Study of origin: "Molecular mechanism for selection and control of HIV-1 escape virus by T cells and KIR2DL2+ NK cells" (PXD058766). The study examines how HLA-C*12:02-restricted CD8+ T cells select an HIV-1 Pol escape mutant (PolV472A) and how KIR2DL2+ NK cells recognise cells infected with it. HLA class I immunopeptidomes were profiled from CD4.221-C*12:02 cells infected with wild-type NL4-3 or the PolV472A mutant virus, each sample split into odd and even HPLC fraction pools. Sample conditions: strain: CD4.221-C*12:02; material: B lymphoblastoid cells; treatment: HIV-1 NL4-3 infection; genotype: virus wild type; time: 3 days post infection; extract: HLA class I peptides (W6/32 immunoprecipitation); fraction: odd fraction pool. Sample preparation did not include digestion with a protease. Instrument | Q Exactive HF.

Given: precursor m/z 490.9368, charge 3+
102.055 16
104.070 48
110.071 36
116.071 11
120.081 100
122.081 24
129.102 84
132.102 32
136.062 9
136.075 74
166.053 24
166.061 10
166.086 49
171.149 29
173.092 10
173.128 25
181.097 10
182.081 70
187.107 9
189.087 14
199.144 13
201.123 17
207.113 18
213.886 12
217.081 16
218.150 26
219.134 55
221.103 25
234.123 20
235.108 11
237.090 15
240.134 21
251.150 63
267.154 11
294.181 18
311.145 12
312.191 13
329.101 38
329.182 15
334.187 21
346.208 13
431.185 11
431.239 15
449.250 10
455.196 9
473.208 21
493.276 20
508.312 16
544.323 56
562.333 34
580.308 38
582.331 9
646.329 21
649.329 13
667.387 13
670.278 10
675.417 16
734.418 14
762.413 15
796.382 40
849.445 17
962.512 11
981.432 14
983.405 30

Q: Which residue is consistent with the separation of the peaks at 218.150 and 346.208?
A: Gap of 128.058 observed, consistent with residue mass 128.059 for glutamine (Q).

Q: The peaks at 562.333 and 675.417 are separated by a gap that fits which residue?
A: They sit 113.084 apart, and that matches leucine or isoleucine (L/I) (residue mass 113.084).

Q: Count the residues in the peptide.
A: 13 residues long.

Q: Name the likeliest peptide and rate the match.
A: IHPTIISESFQKA
Estimated probability: 0.99

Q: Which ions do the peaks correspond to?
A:
- immonium E, 102.06
- immonium H, 110.07
- immonium F, 120.08
- y2-NH3, 201.12
- y2, 218.15
- b2, 251.15
- internal-PTI-H2O, 294.18
- internal-PTI, 312.19
- y3-NH3, 329.18
- y3, 346.21
- b4-H2O, 431.24
- b4, 449.25
- y4, 493.28
- b5-H2O, 544.32
- b5, 562.33
- y5, 580.31
- b6, 675.42
- y7, 796.38

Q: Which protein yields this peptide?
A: T-complex protein 1 subunit delta (CCT4, P50991, Homo sapiens), residues 128 to 140.

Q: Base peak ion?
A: The identity of the m/z 120.081 peak is immonium F: the immonium ion of phenylalanine.

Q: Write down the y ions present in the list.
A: y2, y3, y4, y5 and y7.